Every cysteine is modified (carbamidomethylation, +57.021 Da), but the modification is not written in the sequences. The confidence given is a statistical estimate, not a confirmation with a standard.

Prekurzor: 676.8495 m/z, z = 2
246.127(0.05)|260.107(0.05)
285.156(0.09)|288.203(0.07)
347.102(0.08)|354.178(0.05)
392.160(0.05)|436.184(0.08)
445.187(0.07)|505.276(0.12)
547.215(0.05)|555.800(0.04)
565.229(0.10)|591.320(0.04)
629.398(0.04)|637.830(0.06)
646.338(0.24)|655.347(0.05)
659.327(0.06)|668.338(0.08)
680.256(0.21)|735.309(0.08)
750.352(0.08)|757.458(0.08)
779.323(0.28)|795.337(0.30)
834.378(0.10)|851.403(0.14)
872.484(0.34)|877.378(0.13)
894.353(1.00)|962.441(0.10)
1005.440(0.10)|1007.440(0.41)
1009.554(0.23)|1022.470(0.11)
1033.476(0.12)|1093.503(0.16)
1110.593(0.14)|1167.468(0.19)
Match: [Carbamyl]-QATHDQAVQALK
Conf.: 80%
Observed mass: 1351.684 Da
Assignments:
505.276  y9++
555.800  y10++
591.320  y11++
629.398  y6
668.338  parent-NH3++
757.458  y7
795.337  b7
872.484  y8
877.378  b8-NH3
1005.440  b9-NH3
1009.554  y9
1022.470  b9
1093.503  b10
1110.593  y10

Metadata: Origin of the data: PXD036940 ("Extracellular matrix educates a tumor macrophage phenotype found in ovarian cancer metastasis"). Species sampled: Homo sapiens. Sample conditions: clinical group: ovarian cancer metastasis; extract: ECM enrichment, urea solubilization, trypsin digest. Digestion protease: trypsin. Acquisition was done on Q Exactive.